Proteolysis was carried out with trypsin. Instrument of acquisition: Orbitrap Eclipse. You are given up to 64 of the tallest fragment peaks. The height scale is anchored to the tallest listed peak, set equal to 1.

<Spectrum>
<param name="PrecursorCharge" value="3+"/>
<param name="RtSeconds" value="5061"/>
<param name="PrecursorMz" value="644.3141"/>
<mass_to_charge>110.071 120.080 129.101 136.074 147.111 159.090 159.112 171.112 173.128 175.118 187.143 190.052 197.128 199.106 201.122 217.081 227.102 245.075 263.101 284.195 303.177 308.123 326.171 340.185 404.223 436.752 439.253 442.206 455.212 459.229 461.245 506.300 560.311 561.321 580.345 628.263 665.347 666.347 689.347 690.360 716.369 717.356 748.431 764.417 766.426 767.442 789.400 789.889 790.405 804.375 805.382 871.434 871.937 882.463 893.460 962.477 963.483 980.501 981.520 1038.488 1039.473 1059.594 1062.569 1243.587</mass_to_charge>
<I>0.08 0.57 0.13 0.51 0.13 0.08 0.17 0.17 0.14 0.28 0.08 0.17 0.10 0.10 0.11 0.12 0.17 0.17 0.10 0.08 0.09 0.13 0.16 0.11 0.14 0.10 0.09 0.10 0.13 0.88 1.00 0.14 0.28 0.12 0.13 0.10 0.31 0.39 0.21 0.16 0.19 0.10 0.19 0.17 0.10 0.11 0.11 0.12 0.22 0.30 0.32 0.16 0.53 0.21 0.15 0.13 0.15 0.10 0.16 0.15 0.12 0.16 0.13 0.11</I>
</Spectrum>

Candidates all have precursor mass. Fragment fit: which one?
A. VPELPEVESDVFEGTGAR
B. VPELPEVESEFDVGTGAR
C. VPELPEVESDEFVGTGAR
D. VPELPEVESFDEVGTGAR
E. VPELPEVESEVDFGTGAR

Answer: D
Matches (b and y ions) = 12 for A, 13 for B, 13 for C, 15 for D and 12 for E.

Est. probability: 0.90
Annotated peaks: y(1) (175.118) | y(3) (303.177) | y(4) (404.223) | y(5) (461.245) | y(6) (560.311) | y(7) (689.347) | y(8) (804.375) | y(10) (1038.488) | b(2) (197.128) | b(3) (326.171) | b(4) (439.253) | b(6) (665.347) | b(7) (764.417) | b(8) (893.460) | b(9) (980.501) | b(9)-18 (962.477) | internal-PEL (340.185) | internal-PEVE (455.212) | immonium F (120.080) | b(9)-18 isotope (963.483)